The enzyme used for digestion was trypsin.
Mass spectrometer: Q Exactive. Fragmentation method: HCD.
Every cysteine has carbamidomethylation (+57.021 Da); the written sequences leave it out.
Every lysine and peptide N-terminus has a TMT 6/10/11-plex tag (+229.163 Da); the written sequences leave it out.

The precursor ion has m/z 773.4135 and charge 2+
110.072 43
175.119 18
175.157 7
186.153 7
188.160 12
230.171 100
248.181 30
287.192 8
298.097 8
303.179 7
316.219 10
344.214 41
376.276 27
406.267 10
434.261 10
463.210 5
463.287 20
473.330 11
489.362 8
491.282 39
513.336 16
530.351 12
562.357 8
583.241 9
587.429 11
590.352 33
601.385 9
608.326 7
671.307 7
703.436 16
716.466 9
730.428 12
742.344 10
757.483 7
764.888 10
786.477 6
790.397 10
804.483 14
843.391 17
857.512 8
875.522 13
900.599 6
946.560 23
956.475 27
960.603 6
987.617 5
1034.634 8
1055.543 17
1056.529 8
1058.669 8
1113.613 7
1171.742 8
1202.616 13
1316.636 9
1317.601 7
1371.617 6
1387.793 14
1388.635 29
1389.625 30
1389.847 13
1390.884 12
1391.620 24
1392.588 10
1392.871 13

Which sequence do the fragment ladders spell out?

The uncharged mass of the precursor at m/z 773.4135 (2+) is 1544.812 Da.

Reading the y ions from the C-terminus, with water plus a proton (19.018) as the start:
y1 175.119: +156.101 = R
y(n) 303.179: +128.060 = maybe Q, or A + G; order not shown
y(n) 463.210: +160.031 = C(+57.02)
y(n) 671.307: +208.097 = maybe A + H; order not shown
y(n) 742.344: +71.037 = A
y(n) 843.391: +101.047 = T
y(n) 956.475: +113.084 = L/I
y(n) 1055.543: +99.068 = V
y(n) 1202.616: +147.073 = F
What remains between the final y ion and the whole peptide (MH+)? 343.20 = N with the terminal +229.16

From the N-terminus, the b series, with one proton (1.007) as its origin:
b1 344.214: +343.207 = N with the terminal +229.16
b2 491.282: +147.068 = F
b3 590.352: +99.070 = V
b4 703.436: +113.084 = L/I
b5 804.483: +101.047 = T
b6 875.522: +71.039 = A
b7 946.560: +71.038 = A

From b 946.560, y 463.210 and the neutral mass: 137.06 = H

So far the sequence reads NFVLTAAHC[gap 128.060]R, with masses in place of the unread parts. I and L are not distinguished.

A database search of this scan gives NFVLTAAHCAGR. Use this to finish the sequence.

Gap 128.060 -> AG (128.059)
Whole peptide: calculated 1544.808 Da, measured 1544.812.

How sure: 0.99
Annotated peaks:
ion	m/z
imm(H)	110.07
y1	175.12
cleaved tag	230.17
internal HC	298.10
y3	303.18
a1	316.22
b1	344.21
y4	463.21
a2	463.29
b2	491.28
a3	562.36
y5-NH3	583.24
b3	590.35
y6	671.31
b4	703.44
y7	742.34
b5-H2O	786.48
b5	804.48
y8	843.39
b6-H2O	857.51
b6	875.52
b7	946.56
y9	956.48
y10	1055.54
y11	1202.62